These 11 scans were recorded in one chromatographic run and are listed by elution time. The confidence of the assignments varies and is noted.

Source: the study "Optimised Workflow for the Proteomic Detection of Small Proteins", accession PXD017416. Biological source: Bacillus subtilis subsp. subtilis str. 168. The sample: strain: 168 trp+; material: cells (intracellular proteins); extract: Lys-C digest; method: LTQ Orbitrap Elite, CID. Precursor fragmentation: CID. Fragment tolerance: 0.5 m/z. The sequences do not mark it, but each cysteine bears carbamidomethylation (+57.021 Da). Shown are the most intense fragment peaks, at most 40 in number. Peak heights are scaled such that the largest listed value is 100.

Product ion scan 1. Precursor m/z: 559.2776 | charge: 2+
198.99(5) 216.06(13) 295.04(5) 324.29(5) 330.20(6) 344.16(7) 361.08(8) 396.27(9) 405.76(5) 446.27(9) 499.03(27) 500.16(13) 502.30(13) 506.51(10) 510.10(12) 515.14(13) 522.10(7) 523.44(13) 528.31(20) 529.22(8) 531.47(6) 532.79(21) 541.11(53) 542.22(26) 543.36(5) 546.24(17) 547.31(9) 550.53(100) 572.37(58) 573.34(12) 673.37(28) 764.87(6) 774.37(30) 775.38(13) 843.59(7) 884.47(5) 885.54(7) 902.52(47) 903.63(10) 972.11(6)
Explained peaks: y5 (572.37) | y6 +T (673.37) | y7 +T (774.37) | y8 +Q (902.52) | b2 +SQ (216.06) | b3 +Q (344.16) | b5 +TT (546.24) | y8-H2O (884.47) | y8-NH3 (885.54) | b2-NH3 (198.99) | b5-H2O (528.31) | p-H2O++ (550.53) | y5 13C (573.34) | y7 13C (775.38) | y8 13C (903.63)
Rank 1: SQQTTPAEQK
Confidence: near certain, 99%
Error: -0.4 ppm
Share of listed intensity explained: 55%

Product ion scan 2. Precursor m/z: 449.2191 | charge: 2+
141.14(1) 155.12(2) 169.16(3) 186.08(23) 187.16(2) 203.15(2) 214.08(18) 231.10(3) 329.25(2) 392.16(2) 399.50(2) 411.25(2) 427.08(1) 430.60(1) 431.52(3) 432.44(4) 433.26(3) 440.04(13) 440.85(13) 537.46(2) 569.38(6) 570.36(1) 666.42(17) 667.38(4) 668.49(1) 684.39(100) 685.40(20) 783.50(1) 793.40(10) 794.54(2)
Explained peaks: y3 +TYK (411.25) | y5 +GT (569.38) | y6 +D (684.39) | b2 +NV (214.08) | b3 +D (329.25) | y6-H2O (666.42) | a2 (186.08) | p-H2O++ (440.04) | y6 13C (685.40)
Rank 1: NVDGTTYK
Confidence: near certain, 99%
Error: -0.3 ppm
Share of listed intensity explained: 75%

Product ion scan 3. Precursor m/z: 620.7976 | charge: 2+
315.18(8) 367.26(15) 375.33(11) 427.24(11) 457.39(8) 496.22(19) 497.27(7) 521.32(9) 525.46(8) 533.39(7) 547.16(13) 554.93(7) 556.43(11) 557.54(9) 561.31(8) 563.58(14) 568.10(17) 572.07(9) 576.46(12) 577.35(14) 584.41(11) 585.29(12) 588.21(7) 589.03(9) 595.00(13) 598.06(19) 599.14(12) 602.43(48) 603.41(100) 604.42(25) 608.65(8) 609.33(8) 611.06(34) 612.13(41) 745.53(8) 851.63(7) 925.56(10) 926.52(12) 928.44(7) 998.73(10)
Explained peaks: y3 +YGK (367.26) | y4 +E (496.22) | y5 +L (609.33) | y7 +EL (851.63) | y8 +M[+15.9949] (998.73) | b6 (745.53) | y9-H2O++ (554.93) | p-H2O++ (612.13) | y4 13C (497.27)
Rank 1: NQM[+15.9949]ELLEYGK
Confidence: near certain, 99%
Error: +0.1 ppm
Share of listed intensity explained: 20%

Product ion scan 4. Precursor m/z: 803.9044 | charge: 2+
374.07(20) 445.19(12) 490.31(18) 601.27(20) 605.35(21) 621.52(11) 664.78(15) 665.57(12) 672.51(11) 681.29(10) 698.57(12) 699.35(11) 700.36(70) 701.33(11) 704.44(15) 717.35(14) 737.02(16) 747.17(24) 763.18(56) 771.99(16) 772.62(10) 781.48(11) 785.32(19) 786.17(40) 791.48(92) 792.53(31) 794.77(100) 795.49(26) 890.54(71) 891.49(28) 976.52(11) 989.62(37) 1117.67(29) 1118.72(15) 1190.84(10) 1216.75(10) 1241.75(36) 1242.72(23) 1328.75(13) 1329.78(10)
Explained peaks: y5 (605.35) | y6 +V (704.44) | y7 +S (791.48) | y8 +V (890.54) | y9 +V (989.62) | y10 +Q (1117.67) | y11 +V (1216.75) | b6 (717.35) | b3-NH3 (374.07) | b5-NH3 (601.27) | b6-NH3 (700.36) | y4 or b4 (490.31) | p-H2O++ (794.77) | b6-NH3 13C (701.33) | y7 13C (792.53) | y8 13C (891.49) | y10 13C (1118.72)
Rank 1: QDM[+15.9949]VQVVSVDELTK
Confidence: near certain, 99%
Error: +1.4 ppm
Share of listed intensity explained: 59%

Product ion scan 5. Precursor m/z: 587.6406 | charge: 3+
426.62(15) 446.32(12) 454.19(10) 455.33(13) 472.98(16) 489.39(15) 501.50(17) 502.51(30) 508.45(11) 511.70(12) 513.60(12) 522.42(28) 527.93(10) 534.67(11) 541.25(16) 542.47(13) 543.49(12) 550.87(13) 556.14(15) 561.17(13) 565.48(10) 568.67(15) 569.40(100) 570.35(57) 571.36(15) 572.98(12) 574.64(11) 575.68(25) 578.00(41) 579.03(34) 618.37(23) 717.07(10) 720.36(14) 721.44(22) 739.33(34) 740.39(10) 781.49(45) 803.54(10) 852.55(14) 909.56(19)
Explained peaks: y5 (489.39) | y6 +E (618.37) | y7 +Y (781.49) | y8 +Q (909.56) | y8++ (455.33) | b5 (569.40) | b7 +VA (739.33) | b8 +I (852.55) | b7-H2O (721.44) | b7 13C (740.39)
Rank 1: EPVQDVAIQYEGTIAK
Confidence: very likely, 90%
Error: +0.4 ppm
Share of listed intensity explained: 36%

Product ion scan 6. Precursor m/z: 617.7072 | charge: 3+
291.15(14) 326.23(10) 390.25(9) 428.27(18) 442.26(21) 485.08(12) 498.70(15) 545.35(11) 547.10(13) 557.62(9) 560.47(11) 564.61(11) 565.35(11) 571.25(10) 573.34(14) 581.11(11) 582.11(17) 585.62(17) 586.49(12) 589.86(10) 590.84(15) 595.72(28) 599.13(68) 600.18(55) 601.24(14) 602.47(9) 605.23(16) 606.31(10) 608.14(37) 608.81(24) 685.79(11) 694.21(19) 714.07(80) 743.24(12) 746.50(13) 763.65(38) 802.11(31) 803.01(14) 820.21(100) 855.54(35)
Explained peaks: y8 (855.54) | y8++ (428.27) | y9++ +I (485.08) | y13++ (685.79) | y14++ +G (714.07) | y15++ +V (763.65) | y16++ +L (820.21) | b3 +VIL (326.23) | b10++ (498.70) | b9++ or y4-H2O (442.26)
Rank 1: VILVGGSTRIPAVQEAIK
Confidence: very likely, 90%
Error: +0.5 ppm
Share of listed intensity explained: 39%

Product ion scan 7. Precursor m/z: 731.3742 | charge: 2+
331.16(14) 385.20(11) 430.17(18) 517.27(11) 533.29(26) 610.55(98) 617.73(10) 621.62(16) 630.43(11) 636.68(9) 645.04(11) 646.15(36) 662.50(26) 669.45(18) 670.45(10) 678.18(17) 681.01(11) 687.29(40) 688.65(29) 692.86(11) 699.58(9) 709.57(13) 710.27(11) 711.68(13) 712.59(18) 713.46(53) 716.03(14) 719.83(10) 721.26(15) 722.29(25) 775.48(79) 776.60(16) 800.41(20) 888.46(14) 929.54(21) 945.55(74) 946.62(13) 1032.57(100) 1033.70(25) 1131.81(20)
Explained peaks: y5 (533.29) | y7 +IE (775.48) | y8 +I (888.46) | y9 +G (945.55) | y10 +S (1032.57) | y12++ +QV (630.43) | b3 +SDQ (331.16) | b4 +V (430.17) | b5 +S (517.27) | b7 +GI (687.29) | b8 +I (800.41) | b9 +E (929.54) | p-H2O++ (722.29) | y7 13C (776.60) | y9 13C (946.62) | y10 13C (1033.70)
Rank 1: SDQVSGIIESIEGK
Confidence: near certain, 99%
Error: -1.4 ppm
Share of listed intensity explained: 51%

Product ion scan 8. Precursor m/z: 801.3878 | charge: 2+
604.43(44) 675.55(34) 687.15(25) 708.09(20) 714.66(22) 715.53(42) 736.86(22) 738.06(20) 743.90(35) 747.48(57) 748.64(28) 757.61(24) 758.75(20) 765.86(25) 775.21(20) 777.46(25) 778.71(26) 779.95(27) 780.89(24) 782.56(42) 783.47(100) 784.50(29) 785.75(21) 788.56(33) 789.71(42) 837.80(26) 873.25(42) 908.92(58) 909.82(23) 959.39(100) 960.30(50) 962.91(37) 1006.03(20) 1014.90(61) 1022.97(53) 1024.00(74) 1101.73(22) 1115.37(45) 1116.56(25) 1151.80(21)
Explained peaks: y6 (604.43) | y7 +A (675.55) | y8 +I (788.56) | y11 +TYV (1151.80) | y14++ +DGY (743.90) | b6 (715.53)
Rank 1: DDGYTYVIAGLASEK
Confidence: very likely, 90%
Error: -0.6 ppm
Share of listed intensity explained: 14%

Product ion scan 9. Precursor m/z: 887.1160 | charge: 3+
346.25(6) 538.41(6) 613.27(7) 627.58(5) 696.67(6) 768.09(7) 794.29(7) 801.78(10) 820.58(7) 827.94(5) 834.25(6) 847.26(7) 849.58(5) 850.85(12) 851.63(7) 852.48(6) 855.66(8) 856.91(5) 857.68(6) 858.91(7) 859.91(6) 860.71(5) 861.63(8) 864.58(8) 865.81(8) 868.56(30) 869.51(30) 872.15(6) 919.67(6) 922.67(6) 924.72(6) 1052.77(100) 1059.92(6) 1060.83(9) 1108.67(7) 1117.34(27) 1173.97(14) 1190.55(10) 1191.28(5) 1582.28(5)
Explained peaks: y15++ (868.56) | y16+++ +T (613.27) | y19++ +PGI (1052.77) | y20++ +E (1117.34) | y21++ +I (1173.97) | y22+++ +I (820.58) | b9 (924.72) | b16++ (850.85)
Rank 1: SIIIEPGITLNEM[+15.9949]ASDIYNHIDGK
Confidence: toss-up, 60%

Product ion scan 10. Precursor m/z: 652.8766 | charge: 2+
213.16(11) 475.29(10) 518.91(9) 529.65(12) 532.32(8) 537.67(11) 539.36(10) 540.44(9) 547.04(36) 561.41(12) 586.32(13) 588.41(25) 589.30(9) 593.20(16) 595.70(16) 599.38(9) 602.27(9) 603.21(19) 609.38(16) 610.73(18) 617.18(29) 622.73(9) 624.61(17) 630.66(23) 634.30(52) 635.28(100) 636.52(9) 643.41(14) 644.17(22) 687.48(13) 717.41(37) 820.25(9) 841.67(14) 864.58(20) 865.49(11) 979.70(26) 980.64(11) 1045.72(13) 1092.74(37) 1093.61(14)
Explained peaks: y7 (717.41) | y8 +F (864.58) | y9 +D (979.70) | y10 +I (1092.74) | y10++ (547.04) | b2 +LV (213.16) | b5 +IDF (588.41) | b10 (1045.72) | p-H2O++ (644.17) | b5 13C (589.30) | y8 13C (865.49) | y9 13C (980.64) | y10 13C (1093.61)
Rank 1: LVIDFGTEIGIK
Confidence: very likely, 90%
Error: -0.1 ppm
Share of listed intensity explained: 36%

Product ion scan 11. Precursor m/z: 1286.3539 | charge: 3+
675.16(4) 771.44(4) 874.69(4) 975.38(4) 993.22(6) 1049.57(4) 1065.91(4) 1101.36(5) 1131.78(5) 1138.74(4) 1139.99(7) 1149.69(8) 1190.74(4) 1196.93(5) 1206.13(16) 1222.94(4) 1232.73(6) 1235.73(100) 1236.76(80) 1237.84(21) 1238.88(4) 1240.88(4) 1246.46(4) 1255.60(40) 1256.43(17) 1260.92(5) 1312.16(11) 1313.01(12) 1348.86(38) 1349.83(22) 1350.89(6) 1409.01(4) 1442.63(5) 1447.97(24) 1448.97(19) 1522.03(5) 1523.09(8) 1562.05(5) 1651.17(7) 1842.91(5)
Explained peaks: y8 (874.69) | y10 +YT (1138.74) | y11 +P (1235.73) | y12 +L (1348.86) | y12++ (675.16) | y13 +V (1447.97) | b10 (1065.91) | b22++ (1206.13) | b23++ +V (1255.60) | b24++ +L (1312.16) | b30++ (1651.17) | b22-H2O++ (1196.93) | b23-H2O++ (1246.46) | y11 13C (1236.76) | y12 13C (1349.83) | y13 13C (1448.97)
Rank 1: SLLPDPVETLKASEQLLEEGFIVLPYTSDDVVLAR
Confidence: toss-up, 60%